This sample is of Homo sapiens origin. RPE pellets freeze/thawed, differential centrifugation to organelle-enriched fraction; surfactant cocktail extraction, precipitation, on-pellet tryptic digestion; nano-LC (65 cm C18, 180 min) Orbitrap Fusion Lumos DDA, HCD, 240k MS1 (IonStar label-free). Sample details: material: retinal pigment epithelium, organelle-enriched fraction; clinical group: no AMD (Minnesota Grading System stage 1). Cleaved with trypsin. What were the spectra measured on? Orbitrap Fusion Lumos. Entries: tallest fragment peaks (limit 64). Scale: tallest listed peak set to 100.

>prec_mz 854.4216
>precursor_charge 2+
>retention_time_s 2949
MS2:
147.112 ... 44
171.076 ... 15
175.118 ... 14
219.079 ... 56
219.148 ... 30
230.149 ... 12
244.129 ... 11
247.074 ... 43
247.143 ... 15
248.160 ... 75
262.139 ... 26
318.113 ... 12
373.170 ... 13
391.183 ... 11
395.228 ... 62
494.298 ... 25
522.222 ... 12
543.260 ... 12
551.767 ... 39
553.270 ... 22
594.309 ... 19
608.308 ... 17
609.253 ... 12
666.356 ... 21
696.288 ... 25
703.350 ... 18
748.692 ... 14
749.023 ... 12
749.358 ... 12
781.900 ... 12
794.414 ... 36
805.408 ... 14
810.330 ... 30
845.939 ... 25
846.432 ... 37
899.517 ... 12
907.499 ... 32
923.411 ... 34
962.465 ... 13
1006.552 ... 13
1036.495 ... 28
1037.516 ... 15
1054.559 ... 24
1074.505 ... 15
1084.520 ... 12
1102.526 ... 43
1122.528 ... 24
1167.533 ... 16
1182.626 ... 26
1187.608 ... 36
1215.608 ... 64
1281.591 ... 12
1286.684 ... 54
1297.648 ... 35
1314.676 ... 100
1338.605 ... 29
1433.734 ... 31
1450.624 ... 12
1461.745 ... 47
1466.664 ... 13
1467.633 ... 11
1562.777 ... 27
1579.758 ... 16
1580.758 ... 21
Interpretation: KLQGNMLLNSSMEDK
Certainty: very strong
PTMs: none
Monoisotopic mass: 1706.8331 Da
Error: -2.6 ppm
Cleavages seen: 14 of 14
Species: Homo sapiens
Fragment ions:
  147.112 y1+
  923.411 y8+
  810.330 y7+
  1338.605 y12+
  1036.495 y9+
  262.139 y2+
  696.288 y6+
  1580.758 y14+ iso1
  1167.533 y10+
  1579.758 y14+
  373.170 y3-H2O+
  1466.664 y13+
  522.222 y4+
  1281.591 y11+
  609.253 y5+
  391.183 y3+
  244.129 y2-H2O+
Further peaks fit a co-eluting peptide: VFEGNRPTNSIVFTK [z=2] - b2+ 247.143, y2+ 248.160, y3+ 395.228, y4+ 494.298, b6+ 703.350, y9+ 1006.552, b10+ 1102.526, b11+ 1215.608, b12+ 1314.676, b13+ 1461.745